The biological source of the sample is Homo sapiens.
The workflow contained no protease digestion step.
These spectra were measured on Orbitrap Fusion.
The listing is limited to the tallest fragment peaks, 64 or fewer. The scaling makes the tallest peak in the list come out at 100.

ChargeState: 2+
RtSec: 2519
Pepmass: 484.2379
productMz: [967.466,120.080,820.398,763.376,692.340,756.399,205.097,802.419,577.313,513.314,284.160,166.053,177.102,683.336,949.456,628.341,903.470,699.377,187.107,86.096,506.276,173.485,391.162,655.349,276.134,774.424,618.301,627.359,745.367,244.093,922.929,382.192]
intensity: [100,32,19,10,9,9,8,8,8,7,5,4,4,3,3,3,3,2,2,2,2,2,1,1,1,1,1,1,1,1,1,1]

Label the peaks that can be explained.
y1 (166.053), y4 (506.276), y5 (577.313), y6 (692.340), y7 (763.376), y7(2+) (382.192), y8 (820.398), b2 (205.097), b3 (276.134), b4 (391.162), b6 (618.301), b8 (802.419), y5-64 (513.314), y6-64 (628.341), y7-64 (699.377), y7-18 (745.367), y8-64 (756.399), a2 (177.102), a8 (774.424), p (967.466), internal-GAD (244.093), imm L/I (86.096), imm F (120.080)

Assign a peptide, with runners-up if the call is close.
FGADARALM(+15.99)
Confidence: confident, 99%

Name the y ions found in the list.
y1, y4, y5, y6, y7 and y8.

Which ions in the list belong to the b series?
b2, b3, b4, b6 and b8.

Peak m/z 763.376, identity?
At m/z 763.376 the ion is y7, which denotes the last 7 residues (ADARALM), charge 1+.